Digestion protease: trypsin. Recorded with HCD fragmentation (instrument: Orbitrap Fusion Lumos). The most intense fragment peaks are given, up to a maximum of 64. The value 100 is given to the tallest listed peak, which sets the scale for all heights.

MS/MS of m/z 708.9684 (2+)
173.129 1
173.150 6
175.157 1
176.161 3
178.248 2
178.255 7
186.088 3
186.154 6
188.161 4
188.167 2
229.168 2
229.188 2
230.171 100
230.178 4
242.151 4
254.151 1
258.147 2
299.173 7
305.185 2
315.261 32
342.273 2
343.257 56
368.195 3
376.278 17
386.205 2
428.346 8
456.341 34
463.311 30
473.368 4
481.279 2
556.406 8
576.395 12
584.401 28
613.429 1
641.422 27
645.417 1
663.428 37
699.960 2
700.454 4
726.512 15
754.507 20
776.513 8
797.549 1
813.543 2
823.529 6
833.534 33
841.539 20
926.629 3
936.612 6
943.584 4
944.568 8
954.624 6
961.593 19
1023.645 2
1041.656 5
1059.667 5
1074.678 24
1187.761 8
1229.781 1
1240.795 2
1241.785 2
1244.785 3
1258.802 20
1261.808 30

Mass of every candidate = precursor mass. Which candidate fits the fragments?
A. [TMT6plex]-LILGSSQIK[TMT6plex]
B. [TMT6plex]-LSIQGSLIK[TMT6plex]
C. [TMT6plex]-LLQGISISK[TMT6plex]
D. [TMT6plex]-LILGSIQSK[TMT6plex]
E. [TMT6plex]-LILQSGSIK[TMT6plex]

Answer: C
A count of matched b and y ions gives 6 for A, 4 for B, 16 for C, 8 for D and 8 for E.

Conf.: high
Peak annotations: internal QG at 186.088; whole tag at 230.171; internal LQ at 242.151; internal GIS at 258.147; internal LQG at 299.173; a(1) at 315.261; b(1) at 343.257; y(1) at 376.278; internal QGIS at 386.205; a(2) at 428.346; b(2) at 456.341; y(2) at 463.311; a(3) at 556.406; y(3) at 576.395; b(3) at 584.401; a(4) at 613.429; b(4) at 641.422; y(4)-H2O at 645.417; y(4) at 663.428; p-H2O++ at 699.960; p-NH3++ at 700.454; a(5) at 726.512; b(5) at 754.507; y(5) at 776.513; a(6) at 813.543; b(6)-H2O at 823.529; y(6) at 833.534; b(6) at 841.539; a(7) at 926.629; b(7)-H2O at 936.612; y(7)-H2O at 943.584; y(7)-NH3 at 944.568; b(7) at 954.624; y(7) at 961.593; b(8)-H2O at 1023.645; b(8) at 1041.656; y(8) at 1074.678